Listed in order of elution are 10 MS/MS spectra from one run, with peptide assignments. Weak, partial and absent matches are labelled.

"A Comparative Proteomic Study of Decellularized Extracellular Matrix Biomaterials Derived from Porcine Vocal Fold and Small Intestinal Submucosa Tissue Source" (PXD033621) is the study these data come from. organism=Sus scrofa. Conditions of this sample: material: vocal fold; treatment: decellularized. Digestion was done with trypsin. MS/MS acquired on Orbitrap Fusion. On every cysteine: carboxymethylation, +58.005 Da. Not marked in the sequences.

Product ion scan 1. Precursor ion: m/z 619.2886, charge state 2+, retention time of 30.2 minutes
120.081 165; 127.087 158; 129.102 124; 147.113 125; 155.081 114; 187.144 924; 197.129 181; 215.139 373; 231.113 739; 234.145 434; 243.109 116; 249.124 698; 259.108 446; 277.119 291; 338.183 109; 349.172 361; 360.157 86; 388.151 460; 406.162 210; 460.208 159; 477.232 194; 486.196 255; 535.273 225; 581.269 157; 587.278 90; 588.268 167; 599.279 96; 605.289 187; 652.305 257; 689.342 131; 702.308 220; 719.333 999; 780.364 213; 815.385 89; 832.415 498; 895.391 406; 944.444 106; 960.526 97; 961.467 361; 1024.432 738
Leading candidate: EFEINQQN(+0.98)SK (prob. 0.99)
Peak annotations: [(147.113, "y1"), (234.145, "y2"), (349.172, "y3"), (477.232, "y4"), (605.289, "y5"), (719.333, "y6"), (832.415, "y7"), (961.467, "y8"), (277.119, "b2"), (406.162, "b3"), (129.102, "y1-H2O"), (460.208, "y4-NH3"), (587.278, "y5-H2O"), (588.268, "y5-NH3"), (702.308, "y6-NH3"), (815.385, "y7-NH3"), (259.108, "b2-H2O"), (388.151, "b3-H2O"), (249.124, "a2"), (243.109, "internal-NQ"), (486.196, "internal-NQQN(+0.98)"), (120.081, "Imm-F")]

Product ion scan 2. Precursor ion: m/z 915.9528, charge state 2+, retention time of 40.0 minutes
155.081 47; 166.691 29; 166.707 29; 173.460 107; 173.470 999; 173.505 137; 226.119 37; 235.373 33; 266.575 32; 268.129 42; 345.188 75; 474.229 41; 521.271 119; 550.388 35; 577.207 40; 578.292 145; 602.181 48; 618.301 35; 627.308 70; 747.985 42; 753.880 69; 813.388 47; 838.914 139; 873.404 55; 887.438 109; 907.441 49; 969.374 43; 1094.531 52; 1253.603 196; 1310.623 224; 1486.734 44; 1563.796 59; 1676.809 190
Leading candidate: GPP(+15.99)GPVGPP(+15.99)GLTGPSGEP(+15.99)GR (prob. 0.35)
Peak annotations: [(345.188, "y3"), (474.229, "y4"), (873.404, "y9"), (1253.603, "y13"), (627.308, "y13++"), (1310.623, "y14"), (753.880, "y16++"), (1676.809, "y18"), (838.914, "y18++"), (887.438, "y19++"), (155.081, "b2"), (268.129, "b3"), (521.271, "b6"), (578.292, "b7"), (618.301, "y13-H2O++"), (907.441, "parent-NH3++")]

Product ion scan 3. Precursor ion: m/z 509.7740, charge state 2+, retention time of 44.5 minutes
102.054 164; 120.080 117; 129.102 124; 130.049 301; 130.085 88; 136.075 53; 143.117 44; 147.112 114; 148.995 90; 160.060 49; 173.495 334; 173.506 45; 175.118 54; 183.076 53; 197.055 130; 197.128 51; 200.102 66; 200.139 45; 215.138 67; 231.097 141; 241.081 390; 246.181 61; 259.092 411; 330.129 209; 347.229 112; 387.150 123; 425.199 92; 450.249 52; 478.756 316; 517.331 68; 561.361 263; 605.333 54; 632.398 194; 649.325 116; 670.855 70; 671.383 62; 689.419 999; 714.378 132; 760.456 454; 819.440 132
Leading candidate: (+27.99)-TEAGATLTVK (prob. 0.85)
Peak annotations: [(147.112, "y1"), (246.181, "y2"), (347.229, "y3"), (561.361, "y5"), (632.398, "y6"), (689.419, "y7"), (760.456, "y8"), (130.049, "b1"), (259.092, "b2"), (330.129, "b3"), (387.150, "b4"), (129.102, "y1-H2O"), (130.085, "y1-NH3"), (241.081, "b2-H2O"), (102.054, "a1"), (231.097, "a2"), (197.128, "internal-TL-H2O"), (200.102, "internal-AGA"), (215.138, "internal-TL")]

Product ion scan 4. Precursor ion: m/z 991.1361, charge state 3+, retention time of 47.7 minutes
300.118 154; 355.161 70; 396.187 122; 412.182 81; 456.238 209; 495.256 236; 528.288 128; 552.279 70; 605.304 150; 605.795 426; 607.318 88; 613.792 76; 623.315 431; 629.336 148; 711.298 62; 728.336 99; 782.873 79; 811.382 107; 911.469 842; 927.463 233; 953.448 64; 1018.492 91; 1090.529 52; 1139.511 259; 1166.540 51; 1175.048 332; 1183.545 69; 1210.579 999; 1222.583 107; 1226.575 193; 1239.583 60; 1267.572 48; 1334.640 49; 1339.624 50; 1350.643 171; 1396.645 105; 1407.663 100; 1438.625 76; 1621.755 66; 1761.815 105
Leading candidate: GPP(+15.99)GAVGAP(+15.99)GPQGFQGPAGEP(+15.99)GEPGQTGPAGAR (prob. 0.35)
Peak annotations: [(528.288, "y6"), (629.336, "y7"), (911.469, "y10"), (456.238, "y10++"), (1210.579, "y13"), (605.795, "y13++"), (1339.624, "y14"), (1396.645, "y15"), (782.873, "y17++"), (1621.755, "y18"), (811.382, "y18++"), (1175.048, "y25++"), (396.187, "b5"), (495.256, "b6"), (552.279, "b7"), (623.315, "b8"), (1018.492, "b12"), (1222.583, "b14"), (1350.643, "b15"), (1407.663, "b16"), (1761.815, "b20"), (1166.540, "y25-NH3++"), (605.304, "b8-H2O"), (300.118, "internal-GEP(+15.99)"), (355.161, "internal-PAGE"), (412.182, "internal-EPGQ")]

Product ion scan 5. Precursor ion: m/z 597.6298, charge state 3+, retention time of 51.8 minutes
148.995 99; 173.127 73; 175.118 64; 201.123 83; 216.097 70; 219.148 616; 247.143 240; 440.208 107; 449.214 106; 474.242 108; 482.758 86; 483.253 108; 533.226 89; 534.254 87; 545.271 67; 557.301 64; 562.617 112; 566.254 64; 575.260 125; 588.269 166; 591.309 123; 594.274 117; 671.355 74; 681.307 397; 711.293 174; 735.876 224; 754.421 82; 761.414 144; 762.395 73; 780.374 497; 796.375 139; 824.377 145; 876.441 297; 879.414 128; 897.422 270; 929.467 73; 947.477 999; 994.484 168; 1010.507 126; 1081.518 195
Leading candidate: RFSFSGNTLVSSSADSK isolated at M+1 (prob. 0.90)
Peak annotations: [(594.274, "y6"), (681.307, "y7"), (780.374, "y8"), (796.375, "b7"), (897.422, "b8"), (449.214, "b8++"), (1010.507, "b9"), (879.414, "b8-H2O"), (440.208, "b8-H2O++")]

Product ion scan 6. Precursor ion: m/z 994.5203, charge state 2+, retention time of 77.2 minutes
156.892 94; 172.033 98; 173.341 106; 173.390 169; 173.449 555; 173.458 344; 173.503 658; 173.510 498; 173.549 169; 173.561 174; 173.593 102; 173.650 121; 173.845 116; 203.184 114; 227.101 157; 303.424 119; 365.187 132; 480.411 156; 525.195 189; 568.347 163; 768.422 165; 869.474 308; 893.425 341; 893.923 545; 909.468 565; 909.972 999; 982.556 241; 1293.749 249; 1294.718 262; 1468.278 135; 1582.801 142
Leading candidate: NFGPTGIGFGGLTHQVEKK isolated at M+1 (prob. 0.40) / N(+0.98)FGPTGIGFGGLTHQVEKK (prob. 0.15)
A deamidated peptide is hard to tell from a heavier isotope of the unmodified one.
Peak annotations for the first candidate: [(768.422, "y6"), (869.474, "y7"), (982.556, "y8")]

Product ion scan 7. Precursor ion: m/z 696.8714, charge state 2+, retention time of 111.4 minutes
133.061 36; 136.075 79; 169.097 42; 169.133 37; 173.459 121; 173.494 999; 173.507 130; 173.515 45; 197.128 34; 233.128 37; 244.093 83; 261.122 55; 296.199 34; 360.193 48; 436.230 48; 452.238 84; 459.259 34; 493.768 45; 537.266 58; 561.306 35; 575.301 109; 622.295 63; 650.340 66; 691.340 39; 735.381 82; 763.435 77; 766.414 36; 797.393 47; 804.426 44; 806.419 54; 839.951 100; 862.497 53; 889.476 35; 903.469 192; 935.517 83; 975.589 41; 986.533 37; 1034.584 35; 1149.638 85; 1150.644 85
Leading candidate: N(+0.98)QSSLVLIGDAFK (prob. 0.55) / NQ(+0.98)SSLVLIGDAFK (prob. 0.30)
The site of the modification is ambiguous.
Peak annotations for the first candidate: [(537.266, "y5"), (650.340, "y6"), (763.435, "y7"), (862.497, "y8"), (975.589, "y9"), (1149.638, "y11"), (244.093, "b2"), (1150.644, "y11 iso1")]

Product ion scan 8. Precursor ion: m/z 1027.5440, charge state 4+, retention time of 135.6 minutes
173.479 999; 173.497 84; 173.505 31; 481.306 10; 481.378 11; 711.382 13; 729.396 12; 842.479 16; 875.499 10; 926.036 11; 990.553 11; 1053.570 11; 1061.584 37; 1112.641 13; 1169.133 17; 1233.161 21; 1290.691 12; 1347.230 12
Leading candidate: SFQGPVLIGSSQGGVNIEDVAAETPEAIVKEPIDIVEGIK isolated at M+1 (prob. 0.55)
Peak annotations: [(1112.641, "y10"), (875.499, "y16++"), (926.036, "y17++"), (990.553, "y18++"), (1061.584, "y20++"), (1233.161, "y23++"), (729.396, "b7"), (842.479, "b8"), (711.382, "b7-H2O")]

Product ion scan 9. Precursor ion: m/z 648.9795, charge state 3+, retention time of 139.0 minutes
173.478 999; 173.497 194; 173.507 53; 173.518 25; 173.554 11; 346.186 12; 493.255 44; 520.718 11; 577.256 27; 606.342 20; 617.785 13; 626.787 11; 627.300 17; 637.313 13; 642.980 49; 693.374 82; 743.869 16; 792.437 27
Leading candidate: ETDLLLDDSLVSLFGNR + a calcium ion in place of two protons (+37.947 Da) (site open) (prob. 0.40)
Peak annotations: [(346.186, "y3"), (493.255, "y4"), (606.342, "y5"), (693.374, "y6"), (792.437, "y7"), (743.869, "y13++"), (642.980, "parent-H2O+++")]

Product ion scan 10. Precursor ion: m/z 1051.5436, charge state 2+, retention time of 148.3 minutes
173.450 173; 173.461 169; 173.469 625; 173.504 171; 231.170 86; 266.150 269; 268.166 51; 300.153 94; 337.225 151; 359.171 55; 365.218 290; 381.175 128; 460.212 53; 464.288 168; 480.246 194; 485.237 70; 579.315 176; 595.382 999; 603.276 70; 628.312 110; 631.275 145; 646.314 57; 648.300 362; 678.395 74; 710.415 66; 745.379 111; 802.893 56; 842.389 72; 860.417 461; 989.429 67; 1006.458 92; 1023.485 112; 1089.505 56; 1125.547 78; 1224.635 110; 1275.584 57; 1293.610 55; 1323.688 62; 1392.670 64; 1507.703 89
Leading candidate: DALANYPNFTSVVDPPAVVL (prob. 0.90)
Peak annotations: [(231.170, "y2"), (595.382, "y6"), (710.415, "y7"), (300.153, "b3"), (485.237, "b5"), (648.300, "b6"), (1006.458, "b9"), (1293.610, "b12"), (1392.670, "b13"), (1507.703, "b14"), (631.275, "b6-NH3"), (989.429, "b9-NH3"), (1089.505, "b10-H2O"), (1275.584, "b12-H2O"), (266.150, "internal-PPA"), (268.166, "internal-PAV"), (359.171, "internal-PNF"), (365.218, "internal-PPAV"), (381.175, "internal-DPPA"), (464.288, "internal-PPAVV")]